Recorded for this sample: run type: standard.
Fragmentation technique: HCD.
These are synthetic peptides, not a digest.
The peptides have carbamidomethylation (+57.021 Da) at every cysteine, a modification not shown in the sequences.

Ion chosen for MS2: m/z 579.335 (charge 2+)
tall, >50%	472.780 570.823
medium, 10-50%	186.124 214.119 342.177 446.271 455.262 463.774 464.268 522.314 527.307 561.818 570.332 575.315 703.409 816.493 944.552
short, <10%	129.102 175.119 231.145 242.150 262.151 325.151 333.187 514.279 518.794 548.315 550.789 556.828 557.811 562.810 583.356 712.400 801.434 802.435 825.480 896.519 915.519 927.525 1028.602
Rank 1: NVQLKELASR - very high
Mods: none
Share of listed intensity explained: 90%
Observed mass: 1156.655 Da
Order not shown by the fragments: none
Assignments: y1 175.12; y2 262.15; y3 333.19; y4 446.27; y5 575.32; y6 703.41; y7 816.49; y8 944.55; y8(2+) 472.78; y9(2+) 522.31; b2 214.12; b3 342.18; b4 455.26; b5 583.36; b6 712.40; b7 825.48; b8 896.52; y8-17 927.53; y8-18(2+) 463.77; y8-17(2+) 464.27; b3-17 325.15; a2 186.12; p-18(2+) 570.33; p-17(2+) 570.82; QL internal 242.15